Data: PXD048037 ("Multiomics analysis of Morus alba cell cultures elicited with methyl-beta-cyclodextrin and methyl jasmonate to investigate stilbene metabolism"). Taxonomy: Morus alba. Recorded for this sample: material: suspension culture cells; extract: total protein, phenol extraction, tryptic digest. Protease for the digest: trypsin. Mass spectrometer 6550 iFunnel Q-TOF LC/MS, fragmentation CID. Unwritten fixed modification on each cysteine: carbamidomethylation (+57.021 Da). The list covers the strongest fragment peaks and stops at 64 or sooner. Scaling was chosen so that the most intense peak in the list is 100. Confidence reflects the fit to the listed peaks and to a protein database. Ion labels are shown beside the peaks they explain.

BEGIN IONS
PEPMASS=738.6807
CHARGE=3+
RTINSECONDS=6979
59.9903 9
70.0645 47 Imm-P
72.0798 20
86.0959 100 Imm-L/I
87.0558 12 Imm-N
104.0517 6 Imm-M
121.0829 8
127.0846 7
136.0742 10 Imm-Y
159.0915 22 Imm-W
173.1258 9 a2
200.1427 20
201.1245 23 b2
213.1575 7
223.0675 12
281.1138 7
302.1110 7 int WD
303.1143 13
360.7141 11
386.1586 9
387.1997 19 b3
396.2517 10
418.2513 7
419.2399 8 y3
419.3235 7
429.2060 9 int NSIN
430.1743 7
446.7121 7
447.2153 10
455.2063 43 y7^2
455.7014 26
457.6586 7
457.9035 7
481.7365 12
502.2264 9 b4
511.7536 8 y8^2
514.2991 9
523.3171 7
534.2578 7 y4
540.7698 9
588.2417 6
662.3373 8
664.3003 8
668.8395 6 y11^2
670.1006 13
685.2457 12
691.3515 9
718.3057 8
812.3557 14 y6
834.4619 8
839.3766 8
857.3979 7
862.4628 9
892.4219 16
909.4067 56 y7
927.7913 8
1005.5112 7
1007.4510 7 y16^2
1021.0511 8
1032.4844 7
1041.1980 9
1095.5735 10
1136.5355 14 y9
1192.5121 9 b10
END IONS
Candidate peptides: {"SLWDMMNSINLPYDDPFR": "fairly high, 90%"}
Modified residues: none
Chemical formula: C99H144N24O30S2
Monoisotopic mass: 2212.9922 Da
Precursor mass error: +12.7 ppm
Backbone bonds with an ion: 10 of 17
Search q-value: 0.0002
From protein: SHSP domain-containing protein (L484_016474, W9QR81)
Observed mass: 2213.020 Da
Order not shown by the fragments: S1-L2, M5-N7, S8-I9, Y13-D14, P16-R18